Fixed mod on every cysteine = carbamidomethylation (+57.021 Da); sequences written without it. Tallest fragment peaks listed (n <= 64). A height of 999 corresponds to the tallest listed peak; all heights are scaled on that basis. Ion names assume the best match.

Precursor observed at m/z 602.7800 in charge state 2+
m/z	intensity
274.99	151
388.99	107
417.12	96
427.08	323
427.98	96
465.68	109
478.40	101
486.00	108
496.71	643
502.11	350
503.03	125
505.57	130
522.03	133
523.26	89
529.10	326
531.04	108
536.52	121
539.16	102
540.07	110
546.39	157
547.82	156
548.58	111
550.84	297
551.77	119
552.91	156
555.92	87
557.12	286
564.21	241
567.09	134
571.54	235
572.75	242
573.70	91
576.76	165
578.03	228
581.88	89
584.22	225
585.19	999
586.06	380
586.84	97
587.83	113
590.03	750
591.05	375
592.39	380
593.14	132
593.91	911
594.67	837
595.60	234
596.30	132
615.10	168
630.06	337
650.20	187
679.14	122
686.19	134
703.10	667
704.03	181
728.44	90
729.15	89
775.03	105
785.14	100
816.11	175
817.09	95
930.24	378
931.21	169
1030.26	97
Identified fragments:
593.91  parent-H2O 2+
590.03  y4
703.10  y5
930.24  y7
591.05  y4 isotope
502.11  b4
427.08  y3
704.03  y5 isotope
816.11  y6
931.21  y7 isotope
615.10  b5
274.99  b2
503.03  b4 isotope
465.68  y7 2+
388.99  b3
1030.26  b8
427.98  y3 isotope
817.09  y6 isotope
Shortlist:
  NCNLLYHDR, near certain
Modifications: only the fixed ones
Formula: C50H77N17O16S
Calculated monoisotopic mass: 1203.5455 Da
Precursor error: -0.0 ppm
Intensity explained: 35%
Bonds covered: 6 of 8
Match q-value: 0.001
Neutral mass: 1203.545 Da
Cleavage: one end was not made by the enzyme
Residues the ladder does not order: N1-C2, H7-D8

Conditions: Protease for the digest: trypsin. Fragmentation type: CID. Fragment tolerance: 0.5 m/z.